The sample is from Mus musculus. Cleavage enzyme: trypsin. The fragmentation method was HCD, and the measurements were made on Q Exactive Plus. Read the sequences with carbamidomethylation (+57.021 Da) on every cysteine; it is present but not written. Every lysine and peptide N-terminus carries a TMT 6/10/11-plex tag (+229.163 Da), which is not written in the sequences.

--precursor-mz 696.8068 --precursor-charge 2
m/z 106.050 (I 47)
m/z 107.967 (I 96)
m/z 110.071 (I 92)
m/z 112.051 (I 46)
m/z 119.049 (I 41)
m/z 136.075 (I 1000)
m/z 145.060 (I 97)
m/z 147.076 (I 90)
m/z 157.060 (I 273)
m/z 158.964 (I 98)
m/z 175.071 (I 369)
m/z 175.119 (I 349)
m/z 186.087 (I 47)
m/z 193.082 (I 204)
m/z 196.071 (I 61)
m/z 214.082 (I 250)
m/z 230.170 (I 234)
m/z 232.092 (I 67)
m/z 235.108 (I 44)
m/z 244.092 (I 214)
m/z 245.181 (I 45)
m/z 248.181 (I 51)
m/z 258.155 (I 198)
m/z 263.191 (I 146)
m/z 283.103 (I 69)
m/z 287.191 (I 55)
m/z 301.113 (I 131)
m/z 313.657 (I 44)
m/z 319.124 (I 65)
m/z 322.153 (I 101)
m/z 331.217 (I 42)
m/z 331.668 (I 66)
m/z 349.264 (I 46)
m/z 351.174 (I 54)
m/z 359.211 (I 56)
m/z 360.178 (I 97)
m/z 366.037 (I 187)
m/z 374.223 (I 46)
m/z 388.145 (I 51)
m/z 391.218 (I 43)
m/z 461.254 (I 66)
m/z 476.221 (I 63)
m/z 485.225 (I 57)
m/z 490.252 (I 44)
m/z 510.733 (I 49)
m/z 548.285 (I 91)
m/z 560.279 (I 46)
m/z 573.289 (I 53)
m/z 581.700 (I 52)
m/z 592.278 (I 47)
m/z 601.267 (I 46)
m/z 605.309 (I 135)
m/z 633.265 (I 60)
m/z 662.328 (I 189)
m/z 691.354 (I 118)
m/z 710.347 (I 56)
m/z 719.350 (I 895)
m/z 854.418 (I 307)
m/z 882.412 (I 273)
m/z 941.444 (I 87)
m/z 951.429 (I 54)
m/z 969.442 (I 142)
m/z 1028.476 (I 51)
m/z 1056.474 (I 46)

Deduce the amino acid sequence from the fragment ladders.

Precursor: m/z 696.8068; charge: 2+; neutral mass: 1391.599 Da.

The b-ion series, read from the N-terminus, with a start of 1.007 (one proton):
b1 287.191: +286.184 = G with the terminal +229.16
b2 374.223: +87.032 = S
b3 461.254: +87.031 = S
b4 548.285: +87.031 = S
b5 605.309: +57.024 = G
b6 662.328: +57.019 = G
b7 719.350: +57.022 = G
b8 882.412: +163.062 = Y
b9 969.442: +87.030 = S
b10 1056.474: +87.032 = S
Last b ion to whole peptide (MH+, less water): 318.12 = a stretch of undetermined residues

Putting the steps together: GSSSGGGYSS[318.12]. This is not a full sequence.

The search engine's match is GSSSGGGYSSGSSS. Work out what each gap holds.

GSSS accounts for the 318.12 gap (calc. 318.118).
The whole peptide comes to 1391.600 Da, against 1391.599 measured.

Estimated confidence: 99%
What each peak is: 106.050 -> y1, 136.075 -> immonium Y, 145.060 -> internal SG, 175.071 -> y2-H2O, 193.082 -> y2, 214.082 -> internal SSG-H2O, 230.170 -> tag ion, 232.092 -> internal SSG, 287.191 -> b1, 319.124 -> y4-H2O, 374.223 -> b2, 461.254 -> b3, 548.285 -> b4, 605.309 -> b5, 662.328 -> b6, 691.354 -> a7, 719.350 -> b7, 854.418 -> a8, 882.412 -> b8, 941.444 -> a9, 951.429 -> b9-H2O, 969.442 -> b9, 1028.476 -> a10, 1056.474 -> b10